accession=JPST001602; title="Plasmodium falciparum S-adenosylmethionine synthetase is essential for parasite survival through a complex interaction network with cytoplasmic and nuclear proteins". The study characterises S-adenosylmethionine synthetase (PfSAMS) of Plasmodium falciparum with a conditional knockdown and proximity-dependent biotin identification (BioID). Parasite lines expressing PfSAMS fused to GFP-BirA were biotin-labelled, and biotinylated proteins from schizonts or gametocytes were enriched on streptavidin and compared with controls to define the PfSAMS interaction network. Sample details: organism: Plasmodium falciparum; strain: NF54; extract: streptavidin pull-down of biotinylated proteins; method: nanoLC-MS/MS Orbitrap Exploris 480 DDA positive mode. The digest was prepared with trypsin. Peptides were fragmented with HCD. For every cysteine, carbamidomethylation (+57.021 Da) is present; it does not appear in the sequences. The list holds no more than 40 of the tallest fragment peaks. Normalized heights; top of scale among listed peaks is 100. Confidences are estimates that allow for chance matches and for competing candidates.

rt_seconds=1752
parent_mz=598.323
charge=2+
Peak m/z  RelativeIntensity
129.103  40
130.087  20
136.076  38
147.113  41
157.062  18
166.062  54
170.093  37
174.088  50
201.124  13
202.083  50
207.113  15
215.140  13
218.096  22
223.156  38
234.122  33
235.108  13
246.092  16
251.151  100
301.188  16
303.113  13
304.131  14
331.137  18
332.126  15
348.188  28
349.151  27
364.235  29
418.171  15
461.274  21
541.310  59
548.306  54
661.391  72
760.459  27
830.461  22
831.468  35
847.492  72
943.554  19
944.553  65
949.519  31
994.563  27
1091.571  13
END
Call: NSFSVISLNSK [0.99]
PTMs: none
Chemical formula: C52H86N14O18
Calculated mass: 1194.6245 Da
Precursor neutral mass: 1194.631 Da
Order not fixed by the main ion series: N1-S2, N9-S10
Fragment ions: y(1) = 147.113 | y(3) = 348.188 | y(4) = 461.274 | y(5) = 548.306 | y(6) = 661.391 | y(7) = 760.459 | y(8) = 847.492 | y(9) = 994.563 | b(2) = 202.083 | b(3) = 349.151 | y(1)-H2O = 129.103 | y(1)-NH3 = 130.087 | y(8)-NH3 = 830.461 | b(3)-NH3 = 332.126 | b(4)-H2O = 418.171 | a(2) = 174.088 | internal IS = 201.124 | internal SF-CO = 207.113 | internal SF = 235.108